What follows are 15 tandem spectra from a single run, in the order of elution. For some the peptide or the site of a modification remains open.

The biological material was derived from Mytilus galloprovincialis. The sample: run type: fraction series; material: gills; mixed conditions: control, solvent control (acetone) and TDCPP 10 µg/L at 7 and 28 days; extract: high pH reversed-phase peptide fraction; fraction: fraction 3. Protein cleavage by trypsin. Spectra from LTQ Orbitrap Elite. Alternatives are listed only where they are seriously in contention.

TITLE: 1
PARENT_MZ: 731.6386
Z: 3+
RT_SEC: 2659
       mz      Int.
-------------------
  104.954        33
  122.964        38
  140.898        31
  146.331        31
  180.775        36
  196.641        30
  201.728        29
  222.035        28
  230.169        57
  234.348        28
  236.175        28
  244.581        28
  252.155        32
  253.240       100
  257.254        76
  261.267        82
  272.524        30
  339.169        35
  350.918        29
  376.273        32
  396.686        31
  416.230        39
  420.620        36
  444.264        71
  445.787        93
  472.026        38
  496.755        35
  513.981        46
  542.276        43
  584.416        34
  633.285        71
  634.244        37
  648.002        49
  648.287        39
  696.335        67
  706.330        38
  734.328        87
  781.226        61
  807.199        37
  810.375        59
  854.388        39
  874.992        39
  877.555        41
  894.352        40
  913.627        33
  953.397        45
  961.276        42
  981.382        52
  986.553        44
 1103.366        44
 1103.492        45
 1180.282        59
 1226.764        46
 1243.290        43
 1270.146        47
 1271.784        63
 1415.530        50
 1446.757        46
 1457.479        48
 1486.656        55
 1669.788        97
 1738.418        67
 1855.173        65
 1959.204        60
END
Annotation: 376.273 -> y1; 696.335 -> y3; 810.375 -> y4; 416.230 -> b2; 633.285 -> b4; 734.328 -> b5; 894.352 -> b6; 981.382 -> b7; 953.397 -> y5-NH3; 706.330 -> a5; 230.169 -> cleaved tag
Rank 1: [TMT6plex]-GEGC[Carbamidomethyl]TC[Carbamidomethyl]SANGC[Carbamidomethyl]NC[Carbamidomethyl]C[Carbamidomethyl]K[TMT6plex]
Confidence in the match: secure
Matched intensity: 19%
Bonds covered: 8 of 14
Taxon: Mytilus galloprovincialis
Order taken from the database: G1-E2, G3-C4, A8-C11

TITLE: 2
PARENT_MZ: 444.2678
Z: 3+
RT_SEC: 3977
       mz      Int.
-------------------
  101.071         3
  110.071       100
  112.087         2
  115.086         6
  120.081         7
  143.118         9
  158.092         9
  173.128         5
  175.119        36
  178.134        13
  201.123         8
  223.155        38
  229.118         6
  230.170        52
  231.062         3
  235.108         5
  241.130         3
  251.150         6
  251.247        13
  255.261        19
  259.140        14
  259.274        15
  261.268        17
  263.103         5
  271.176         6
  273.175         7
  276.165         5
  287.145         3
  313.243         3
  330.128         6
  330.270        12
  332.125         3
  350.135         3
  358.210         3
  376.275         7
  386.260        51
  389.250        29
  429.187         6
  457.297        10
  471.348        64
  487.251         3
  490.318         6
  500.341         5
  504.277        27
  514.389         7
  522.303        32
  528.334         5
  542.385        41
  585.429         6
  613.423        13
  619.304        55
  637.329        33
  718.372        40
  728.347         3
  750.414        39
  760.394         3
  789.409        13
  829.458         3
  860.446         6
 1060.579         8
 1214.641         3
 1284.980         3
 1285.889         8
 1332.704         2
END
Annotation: 175.119 -> y1; 276.165 -> y2; 389.250 -> y3; 504.277 -> y4; 619.304 -> y5; 718.372 -> y6; 789.409 -> y7; 860.446 -> y8; 471.348 -> b2; 542.385 -> b3; 613.423 -> b4; 158.092 -> y1-NH3; 259.140 -> y2-NH3; 487.251 -> y4-NH3; 514.389 -> a3; 585.429 -> a4; 330.128 -> VDD internal; 500.341 -> K[TMT6plex]AA internal; 112.087 -> imm(R-NH3); 230.170 -> cleaved tag
Rank 1: LK[TMT6plex]AAVDDLTR
Confidence in the match: secure
Matched intensity: 44%
Bonds covered: 8 of 9
Order taken from the database: L1-K2

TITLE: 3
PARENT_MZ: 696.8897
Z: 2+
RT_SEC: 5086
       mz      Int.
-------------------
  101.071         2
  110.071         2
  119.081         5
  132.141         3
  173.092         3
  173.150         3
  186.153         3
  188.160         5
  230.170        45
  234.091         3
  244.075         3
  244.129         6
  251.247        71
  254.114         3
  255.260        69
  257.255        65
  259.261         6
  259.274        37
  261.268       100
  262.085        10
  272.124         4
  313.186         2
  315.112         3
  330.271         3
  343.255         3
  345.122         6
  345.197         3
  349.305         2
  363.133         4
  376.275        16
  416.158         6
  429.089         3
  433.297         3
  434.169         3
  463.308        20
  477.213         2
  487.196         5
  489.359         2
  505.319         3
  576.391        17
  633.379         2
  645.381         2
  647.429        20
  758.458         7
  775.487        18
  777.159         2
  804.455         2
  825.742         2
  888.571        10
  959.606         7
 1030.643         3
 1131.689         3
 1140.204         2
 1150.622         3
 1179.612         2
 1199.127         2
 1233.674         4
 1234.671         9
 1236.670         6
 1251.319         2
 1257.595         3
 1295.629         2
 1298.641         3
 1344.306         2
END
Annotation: 376.275 -> y1; 463.308 -> y2; 576.391 -> y3; 647.429 -> y4; 775.487 -> y5; 888.571 -> y6; 959.606 -> y7; 1030.643 -> y8; 1131.689 -> y9; 262.085 -> b2; 363.133 -> b3; 434.169 -> b4; 758.458 -> y5-NH3; 244.075 -> b2-H2O; 345.122 -> b3-H2O; 416.158 -> b4-H2O; 487.196 -> b5-H2O; 234.091 -> a2; 244.129 -> TAA internal; 313.186 -> AIQ internal; 101.071 -> imm(Q); 230.170 -> cleaved tag
Rank 1: TC[Carbamidomethyl]TAAIQAISK[TMT6plex]
Confidence in the match: secure
Matched intensity: 32%
Bonds covered: 9 of 10
Order taken from the database: T1-C2

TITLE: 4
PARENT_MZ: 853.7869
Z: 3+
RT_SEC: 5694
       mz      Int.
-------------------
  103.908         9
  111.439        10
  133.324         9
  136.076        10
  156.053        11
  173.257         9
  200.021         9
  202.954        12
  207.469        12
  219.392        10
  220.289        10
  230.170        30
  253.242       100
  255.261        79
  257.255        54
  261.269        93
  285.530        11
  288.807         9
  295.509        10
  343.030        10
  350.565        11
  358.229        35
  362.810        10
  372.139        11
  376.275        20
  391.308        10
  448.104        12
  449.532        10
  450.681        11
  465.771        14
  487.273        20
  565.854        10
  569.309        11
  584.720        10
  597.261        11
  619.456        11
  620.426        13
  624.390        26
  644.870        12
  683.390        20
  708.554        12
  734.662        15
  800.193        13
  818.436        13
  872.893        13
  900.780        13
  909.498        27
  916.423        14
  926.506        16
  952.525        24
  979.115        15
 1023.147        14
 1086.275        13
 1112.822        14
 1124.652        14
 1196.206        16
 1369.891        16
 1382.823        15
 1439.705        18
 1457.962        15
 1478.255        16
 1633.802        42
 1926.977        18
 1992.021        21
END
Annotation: 376.275 -> y1; 624.390 -> y3; 952.525 -> y7; 1439.705 -> y12; 1633.802 -> y14; 358.229 -> b1; 487.273 -> b2; 683.390 -> b4; 909.498 -> b6-NH3; 230.170 -> cleaved tag
Rank 1: [TMT6plex]-QEPVSRPPPTSSN[Deamidated]GGVDFTK[TMT6plex]
Confidence in the match: favoured

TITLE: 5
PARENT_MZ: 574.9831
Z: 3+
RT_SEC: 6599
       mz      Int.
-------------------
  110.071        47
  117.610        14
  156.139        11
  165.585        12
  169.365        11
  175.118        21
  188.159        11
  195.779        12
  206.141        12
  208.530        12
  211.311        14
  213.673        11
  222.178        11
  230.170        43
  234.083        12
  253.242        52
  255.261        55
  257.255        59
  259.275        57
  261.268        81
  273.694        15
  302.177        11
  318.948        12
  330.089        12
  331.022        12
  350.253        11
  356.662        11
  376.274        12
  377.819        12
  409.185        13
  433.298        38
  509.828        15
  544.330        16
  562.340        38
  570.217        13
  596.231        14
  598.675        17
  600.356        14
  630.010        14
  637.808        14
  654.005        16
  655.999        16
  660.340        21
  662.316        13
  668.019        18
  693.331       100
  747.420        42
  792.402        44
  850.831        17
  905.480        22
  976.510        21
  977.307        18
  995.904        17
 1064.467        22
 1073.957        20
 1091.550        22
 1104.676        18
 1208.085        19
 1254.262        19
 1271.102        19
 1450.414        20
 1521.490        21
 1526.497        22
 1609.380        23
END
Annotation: 376.274 -> y1; 433.298 -> y2; 562.340 -> y3; 747.420 -> y5; 409.185 -> b4; 693.331 -> b7; 792.402 -> b8; 905.480 -> b9; 976.510 -> b10; 544.330 -> y3-H2O; 110.071 -> imm(H); 230.170 -> cleaved tag
Rank 1: HVGDLGNVLANAEGK[TMT6plex]
Confidence in the match: secure
Matched intensity: 30%
Bonds covered: 8 of 14
Taxon: Mytilus galloprovincialis
Order taken from the database: H1-D4, L5-N7, N11-A12

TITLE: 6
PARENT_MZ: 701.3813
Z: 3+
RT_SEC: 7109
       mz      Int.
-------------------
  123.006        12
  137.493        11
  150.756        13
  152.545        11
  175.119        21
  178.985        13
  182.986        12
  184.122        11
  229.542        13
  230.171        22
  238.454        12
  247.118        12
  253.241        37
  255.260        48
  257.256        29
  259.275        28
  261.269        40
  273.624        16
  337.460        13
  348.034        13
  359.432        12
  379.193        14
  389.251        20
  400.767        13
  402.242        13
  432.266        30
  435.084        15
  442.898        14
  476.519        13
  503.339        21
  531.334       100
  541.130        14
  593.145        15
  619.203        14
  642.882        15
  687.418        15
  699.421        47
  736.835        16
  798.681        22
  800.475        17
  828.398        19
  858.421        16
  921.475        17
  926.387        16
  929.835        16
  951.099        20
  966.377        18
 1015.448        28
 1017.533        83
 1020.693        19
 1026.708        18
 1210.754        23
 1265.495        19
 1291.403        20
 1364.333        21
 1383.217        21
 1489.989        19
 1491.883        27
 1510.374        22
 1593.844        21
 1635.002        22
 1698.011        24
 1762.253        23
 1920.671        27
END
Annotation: 175.119 -> y1; 389.251 -> y3; 687.418 -> y6; 1017.533 -> y9; 432.266 -> b2; 531.334 -> b3; 699.421 -> b5; 800.475 -> b6; 503.339 -> a3; 230.171 -> cleaved tag
Rank 1: [TMT6plex]-TTVPATN[Deamidated]GINTDQAVTLR
Confidence in the match: favoured

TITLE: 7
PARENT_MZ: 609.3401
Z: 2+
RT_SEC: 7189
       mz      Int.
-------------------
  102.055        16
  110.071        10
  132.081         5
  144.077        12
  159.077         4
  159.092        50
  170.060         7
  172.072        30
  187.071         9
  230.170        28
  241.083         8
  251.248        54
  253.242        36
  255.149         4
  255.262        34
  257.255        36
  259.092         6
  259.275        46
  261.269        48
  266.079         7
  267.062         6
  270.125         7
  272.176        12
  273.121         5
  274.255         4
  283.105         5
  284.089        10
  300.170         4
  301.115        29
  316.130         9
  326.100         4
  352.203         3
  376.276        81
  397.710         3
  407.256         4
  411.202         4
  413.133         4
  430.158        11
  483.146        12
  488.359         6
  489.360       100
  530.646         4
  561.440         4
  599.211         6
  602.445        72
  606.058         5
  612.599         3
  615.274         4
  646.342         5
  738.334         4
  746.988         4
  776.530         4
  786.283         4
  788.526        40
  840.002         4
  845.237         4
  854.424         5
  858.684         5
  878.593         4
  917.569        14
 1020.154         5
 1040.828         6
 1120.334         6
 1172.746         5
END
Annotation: 376.276 -> y1; 489.360 -> y2; 602.445 -> y3; 788.526 -> y4; 917.569 -> y5; 172.072 -> b2; 301.115 -> b3; 430.158 -> b4; 283.105 -> b3-H2O; 284.089 -> b3-NH3; 413.133 -> b4-NH3; 599.211 -> b5-NH3; 144.077 -> a2; 273.121 -> a3; 159.077 -> GE-CO internal; 187.071 -> GE internal; 241.083 -> EE-H2O internal; 259.092 -> EE internal; 272.176 -> WL-CO internal; 300.170 -> WL internal; 316.130 -> EW internal; 102.055 -> imm(E); 159.092 -> imm(W); 230.170 -> cleaved tag
Rank 1: NGEEWLIK[TMT6plex]
Confidence in the match: secure
Matched intensity: 57%
Bonds covered: 6 of 7
Order taken from the database: N1-G2

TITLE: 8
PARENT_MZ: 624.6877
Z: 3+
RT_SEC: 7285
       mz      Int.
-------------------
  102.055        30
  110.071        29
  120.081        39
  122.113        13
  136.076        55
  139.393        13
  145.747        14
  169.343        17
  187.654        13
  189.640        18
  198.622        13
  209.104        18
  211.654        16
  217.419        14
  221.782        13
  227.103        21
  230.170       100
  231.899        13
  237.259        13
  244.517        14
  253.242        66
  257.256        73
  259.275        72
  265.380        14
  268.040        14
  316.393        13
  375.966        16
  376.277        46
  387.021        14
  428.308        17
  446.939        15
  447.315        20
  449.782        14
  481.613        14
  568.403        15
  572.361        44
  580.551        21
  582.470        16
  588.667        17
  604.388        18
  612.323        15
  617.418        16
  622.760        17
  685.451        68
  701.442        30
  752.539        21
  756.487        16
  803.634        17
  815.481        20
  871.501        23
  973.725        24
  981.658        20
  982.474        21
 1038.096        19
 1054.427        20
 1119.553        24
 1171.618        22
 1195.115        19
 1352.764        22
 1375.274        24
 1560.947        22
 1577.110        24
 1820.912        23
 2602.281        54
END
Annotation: 376.277 -> y1; 604.388 -> y3; 701.442 -> y4; 815.481 -> y5; 428.308 -> b2; 572.361 -> b4; 685.451 -> b5; 756.487 -> b6; 1171.618 -> b10; 102.055 -> imm(E); 230.170 -> cleaved tag
Rank 1: [TMT6plex]-VVSGIAN[Deamidated]GENPDLK[TMT6plex]
Confidence in the match: probable
Matched intensity: 26%
Bonds covered: 8 of 13
Taxon: Mytilus galloprovincialis
Order taken from the database: V1-V2, S3-G4, N7-E9, D12-L13

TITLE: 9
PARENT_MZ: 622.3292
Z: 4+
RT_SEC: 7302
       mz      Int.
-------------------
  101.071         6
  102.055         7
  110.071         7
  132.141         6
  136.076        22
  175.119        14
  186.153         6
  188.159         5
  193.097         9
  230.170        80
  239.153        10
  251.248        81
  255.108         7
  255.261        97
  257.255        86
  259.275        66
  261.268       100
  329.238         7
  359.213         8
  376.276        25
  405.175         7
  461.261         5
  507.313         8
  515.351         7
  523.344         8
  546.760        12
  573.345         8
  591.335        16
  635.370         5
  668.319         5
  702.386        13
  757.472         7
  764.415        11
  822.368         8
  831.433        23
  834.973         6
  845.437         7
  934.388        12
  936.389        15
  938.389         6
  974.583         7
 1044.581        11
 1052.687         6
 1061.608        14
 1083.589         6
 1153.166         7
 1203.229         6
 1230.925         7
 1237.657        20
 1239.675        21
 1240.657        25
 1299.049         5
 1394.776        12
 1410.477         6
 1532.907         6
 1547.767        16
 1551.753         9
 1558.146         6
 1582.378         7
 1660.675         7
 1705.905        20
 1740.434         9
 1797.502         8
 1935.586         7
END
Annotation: 175.119 -> y1; 974.583 -> y6; 1061.608 -> y7; 1394.776 -> y10; 329.238 -> b1; 591.335 -> b3; 546.760 -> b7^2+; 515.351 -> y2-NH3; 757.472 -> y4-NH3; 1044.581 -> y7-NH3; 845.437 -> b5-NH3; 102.055 -> imm(E); 136.076 -> imm(Y); 230.170 -> cleaved tag
Rank 1: [TMT6plex]-VFDRDDN[Deamidated]GYISAEELK[TMT6plex]R
Confidence in the match: favoured

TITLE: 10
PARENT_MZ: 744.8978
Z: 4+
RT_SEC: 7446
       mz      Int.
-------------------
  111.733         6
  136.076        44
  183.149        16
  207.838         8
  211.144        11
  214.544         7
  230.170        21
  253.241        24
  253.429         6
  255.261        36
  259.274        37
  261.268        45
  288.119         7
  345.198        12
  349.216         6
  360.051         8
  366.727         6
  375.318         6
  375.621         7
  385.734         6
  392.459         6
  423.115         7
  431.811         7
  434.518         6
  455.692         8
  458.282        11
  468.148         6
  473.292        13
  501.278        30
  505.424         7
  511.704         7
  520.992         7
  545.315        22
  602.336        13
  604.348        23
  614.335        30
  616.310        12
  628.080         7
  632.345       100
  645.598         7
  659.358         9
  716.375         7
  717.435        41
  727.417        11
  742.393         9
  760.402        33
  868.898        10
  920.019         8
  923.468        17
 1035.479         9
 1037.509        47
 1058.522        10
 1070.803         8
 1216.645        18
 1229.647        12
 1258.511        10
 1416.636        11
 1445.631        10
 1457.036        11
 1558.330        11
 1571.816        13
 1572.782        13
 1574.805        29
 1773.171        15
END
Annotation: 501.278 -> y4; 616.310 -> y5; 1216.645 -> y9; 473.292 -> b2; 602.336 -> b3; 659.358 -> b4; 760.402 -> b5; 923.468 -> b6; 1037.509 -> b7; 742.393 -> b5-H2O; 1229.647 -> b9-H2O; 288.119 -> EGT internal; 136.076 -> imm(Y); 230.170 -> cleaved tag
Rank 1: DK[TMT6plex]EGTYNPITGELIGAK[TMT6plex]DDTPQR
Confidence in the match: probable
Matched intensity: 28%
Bonds covered: 9 of 22
Taxon: Mytilus galloprovincialis
Order taken from the database: D1-K2, P8-I14, G15-D18, T20-R23

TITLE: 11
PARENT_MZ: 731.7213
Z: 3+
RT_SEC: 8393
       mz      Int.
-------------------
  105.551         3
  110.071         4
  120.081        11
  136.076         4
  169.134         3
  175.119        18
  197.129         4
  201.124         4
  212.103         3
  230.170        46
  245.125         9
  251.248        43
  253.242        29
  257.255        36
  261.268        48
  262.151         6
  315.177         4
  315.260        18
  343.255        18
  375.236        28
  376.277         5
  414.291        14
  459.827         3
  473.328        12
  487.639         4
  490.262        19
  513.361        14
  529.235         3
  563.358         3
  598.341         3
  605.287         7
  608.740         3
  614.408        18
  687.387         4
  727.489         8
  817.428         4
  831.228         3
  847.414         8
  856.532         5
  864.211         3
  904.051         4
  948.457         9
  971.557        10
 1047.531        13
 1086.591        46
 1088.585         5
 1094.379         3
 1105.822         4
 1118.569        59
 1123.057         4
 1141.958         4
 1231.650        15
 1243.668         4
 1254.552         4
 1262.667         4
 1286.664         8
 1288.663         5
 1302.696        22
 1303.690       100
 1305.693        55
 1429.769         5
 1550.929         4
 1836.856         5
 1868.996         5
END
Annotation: 175.119 -> y1; 262.151 -> y2; 375.236 -> y3; 490.262 -> y4; 343.255 -> b1; 414.291 -> b2; 614.408 -> b4; 727.489 -> b5; 245.125 -> y2-NH3; 529.235 -> y9-H2O^2+; 315.260 -> a1; 473.328 -> a3; 136.076 -> imm(Y); 230.170 -> cleaved tag
Rank 1: [TMT6plex]-IASLLYDIMQDNPN[Deamidated]ISR
Confidence in the match: outside chance

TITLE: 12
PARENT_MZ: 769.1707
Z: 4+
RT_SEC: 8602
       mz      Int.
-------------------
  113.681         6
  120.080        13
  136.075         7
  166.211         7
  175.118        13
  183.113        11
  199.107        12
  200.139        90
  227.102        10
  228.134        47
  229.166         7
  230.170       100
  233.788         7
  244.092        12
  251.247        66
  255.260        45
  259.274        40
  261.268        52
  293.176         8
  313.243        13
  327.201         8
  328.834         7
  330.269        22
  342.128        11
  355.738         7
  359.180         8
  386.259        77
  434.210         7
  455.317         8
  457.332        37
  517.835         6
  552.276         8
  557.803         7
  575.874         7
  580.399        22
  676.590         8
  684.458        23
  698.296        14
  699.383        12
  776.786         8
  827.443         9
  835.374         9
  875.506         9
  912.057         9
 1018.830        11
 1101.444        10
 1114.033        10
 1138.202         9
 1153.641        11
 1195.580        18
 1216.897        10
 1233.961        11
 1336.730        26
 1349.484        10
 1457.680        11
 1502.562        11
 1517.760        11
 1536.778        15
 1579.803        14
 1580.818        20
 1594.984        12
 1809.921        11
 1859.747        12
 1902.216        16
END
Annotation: 175.118 -> y1; 552.276 -> y4; 1336.730 -> y9; 1579.803 -> y11; 228.134 -> b2; 327.201 -> b3; 684.458 -> b4; 1153.641 -> b8; 200.139 -> a2; 342.128 -> PED internal; 698.296 -> PEDQLD internal; 699.383 -> K[TMT6plex]PED internal; 120.080 -> imm(F); 230.170 -> cleaved tag; 1580.818 -> y11 M+1
Rank 1: NLVK[TMT6plex]PEDQLDLNEGQLK[TMT6plex]EEFTR
Confidence in the match: probable
Matched intensity: 35%
Bonds covered: 8 of 21
Taxon: Mytilus galloprovincialis
Order taken from the database: N1-L2, P5-Q8, L9-L11, N12-E13, G14-E18, E19-T21

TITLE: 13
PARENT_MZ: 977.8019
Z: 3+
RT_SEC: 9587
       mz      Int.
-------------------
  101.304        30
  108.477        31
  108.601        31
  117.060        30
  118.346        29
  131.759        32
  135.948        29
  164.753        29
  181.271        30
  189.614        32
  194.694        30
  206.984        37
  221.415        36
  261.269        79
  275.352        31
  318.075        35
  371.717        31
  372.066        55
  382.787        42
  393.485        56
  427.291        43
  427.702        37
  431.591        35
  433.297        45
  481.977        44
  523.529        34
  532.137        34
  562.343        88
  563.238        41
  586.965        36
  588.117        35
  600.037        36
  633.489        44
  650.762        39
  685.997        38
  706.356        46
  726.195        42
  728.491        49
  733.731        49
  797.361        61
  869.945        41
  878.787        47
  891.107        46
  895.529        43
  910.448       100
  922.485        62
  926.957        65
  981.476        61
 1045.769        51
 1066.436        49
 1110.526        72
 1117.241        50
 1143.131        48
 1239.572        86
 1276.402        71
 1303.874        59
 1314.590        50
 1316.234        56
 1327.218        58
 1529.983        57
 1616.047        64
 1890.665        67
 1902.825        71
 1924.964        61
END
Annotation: 433.297 -> y2; 562.343 -> y3; 922.485 -> y6; 797.361 -> b7; 910.448 -> b8; 981.476 -> b9; 1110.526 -> b10; 1239.572 -> b11
Rank 1: HLLESGC[Carbamidomethyl]LAEEVENADIESC[Carbamidomethyl]IEGK[TMT6plex]
Confidence in the match: probable
Matched intensity: 19%
Bonds covered: 8 of 23
Taxon: Mytilus galloprovincialis
Order taken from the database: H1-C7, V12-E18, S19-I21, G23-K24

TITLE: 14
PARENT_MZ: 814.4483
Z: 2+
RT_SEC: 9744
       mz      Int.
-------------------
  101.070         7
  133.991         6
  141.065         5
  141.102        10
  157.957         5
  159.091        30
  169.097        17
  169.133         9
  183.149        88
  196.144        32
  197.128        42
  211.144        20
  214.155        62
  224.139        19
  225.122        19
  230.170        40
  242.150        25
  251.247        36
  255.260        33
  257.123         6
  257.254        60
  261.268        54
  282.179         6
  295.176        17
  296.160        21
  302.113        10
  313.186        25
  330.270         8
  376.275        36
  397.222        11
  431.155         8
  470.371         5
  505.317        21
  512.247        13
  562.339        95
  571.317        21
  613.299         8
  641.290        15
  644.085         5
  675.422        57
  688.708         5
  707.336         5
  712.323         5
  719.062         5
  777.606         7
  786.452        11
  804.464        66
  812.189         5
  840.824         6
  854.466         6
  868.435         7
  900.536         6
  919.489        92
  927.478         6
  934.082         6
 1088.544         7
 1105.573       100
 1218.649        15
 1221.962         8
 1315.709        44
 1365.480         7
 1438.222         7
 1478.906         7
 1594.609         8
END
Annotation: 376.275 -> y1; 505.317 -> y2; 562.339 -> y3; 675.422 -> y4; 804.464 -> y5; 919.489 -> y6; 1105.573 -> y7; 1218.649 -> y8; 1315.709 -> y9; 242.150 -> b2; 313.186 -> b3; 786.452 -> y5-H2O; 1088.544 -> y7-NH3; 224.139 -> b2-H2O; 225.122 -> b2-NH3; 295.176 -> b3-H2O; 296.160 -> b3-NH3; 101.070 -> a1; 214.155 -> a2; 141.102 -> AP-CO internal; 169.097 -> AP internal; 183.149 -> PI-CO internal; 211.144 -> PI internal; 282.179 -> LAP internal; 302.113 -> WD internal; 397.222 -> PIW internal; 431.155 -> WDE internal; 512.247 -> PIWD internal; 641.290 -> PIWDE internal; 159.091 -> imm(W); 230.170 -> cleaved tag
Rank 1: QLAPIWDELGEK[TMT6plex]
Confidence in the match: secure
Matched intensity: 69%
Bonds covered: 10 of 11
Order taken from the database: Q1-L2

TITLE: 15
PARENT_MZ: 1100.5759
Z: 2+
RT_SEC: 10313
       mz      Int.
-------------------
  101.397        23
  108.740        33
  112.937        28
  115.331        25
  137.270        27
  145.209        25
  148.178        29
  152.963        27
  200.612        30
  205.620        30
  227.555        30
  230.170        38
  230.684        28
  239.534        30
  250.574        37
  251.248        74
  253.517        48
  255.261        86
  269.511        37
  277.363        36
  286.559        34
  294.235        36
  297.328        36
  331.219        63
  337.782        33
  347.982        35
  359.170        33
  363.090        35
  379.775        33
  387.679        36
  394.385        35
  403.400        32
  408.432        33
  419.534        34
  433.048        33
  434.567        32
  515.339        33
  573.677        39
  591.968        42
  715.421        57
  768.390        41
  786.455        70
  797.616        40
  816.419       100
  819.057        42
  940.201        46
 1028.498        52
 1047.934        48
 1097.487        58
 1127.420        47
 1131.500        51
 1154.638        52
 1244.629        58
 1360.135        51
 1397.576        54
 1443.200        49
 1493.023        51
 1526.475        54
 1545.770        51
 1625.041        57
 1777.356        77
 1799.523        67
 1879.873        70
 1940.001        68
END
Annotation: 816.419 -> y7; 1028.498 -> y9; 331.219 -> b1; 515.339 -> b3; 715.421 -> b5; 786.455 -> b6; 1154.638 -> b9-H2O; 230.170 -> cleaved tag
Rank 1: [TMT6plex]-TIAEAAWTVPDINVEEGR
Confidence in the match: probable
Matched intensity: 16%
Bonds covered: 6 of 17
Taxon: Mytilus galloprovincialis
Order taken from the database: I2-A3, E4-A5, W7-V9, P10-D11, I12-R18